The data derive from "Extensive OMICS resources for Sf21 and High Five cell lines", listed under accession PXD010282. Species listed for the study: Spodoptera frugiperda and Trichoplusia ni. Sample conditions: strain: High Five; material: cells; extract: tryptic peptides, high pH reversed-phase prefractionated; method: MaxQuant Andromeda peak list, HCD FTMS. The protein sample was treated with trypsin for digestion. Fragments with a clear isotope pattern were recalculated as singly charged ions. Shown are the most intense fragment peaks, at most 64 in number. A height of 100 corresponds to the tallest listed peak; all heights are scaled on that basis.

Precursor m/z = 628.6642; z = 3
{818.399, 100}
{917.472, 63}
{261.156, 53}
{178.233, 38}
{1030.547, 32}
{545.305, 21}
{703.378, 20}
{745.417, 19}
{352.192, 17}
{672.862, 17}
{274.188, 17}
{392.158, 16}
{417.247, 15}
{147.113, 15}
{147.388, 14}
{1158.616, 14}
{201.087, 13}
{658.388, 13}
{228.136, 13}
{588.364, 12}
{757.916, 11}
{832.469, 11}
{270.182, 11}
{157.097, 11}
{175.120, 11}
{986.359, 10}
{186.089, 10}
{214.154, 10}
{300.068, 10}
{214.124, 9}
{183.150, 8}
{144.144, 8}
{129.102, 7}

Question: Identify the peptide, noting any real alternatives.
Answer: QGPSGISVQLVN(+0.98)DKGEVR - very high

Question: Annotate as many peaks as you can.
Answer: {"818.40": "y7", "917.47": "y8", "1030.55": "y9", "703.38": "y6", "352.19": "y6²⁺", "672.86": "y12²⁺", "274.19": "y2", "1158.62": "y10", "228.14": "internal VQ", "757.92": "y14²⁺", "175.12": "y1", "186.09": "b2"}

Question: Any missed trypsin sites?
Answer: Cleavage did not occur after K14; the total is 1.

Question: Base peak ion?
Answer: At m/z 818.399 the ion is y7, which denotes the last 7 residues (NDKGEVR), charge 1+.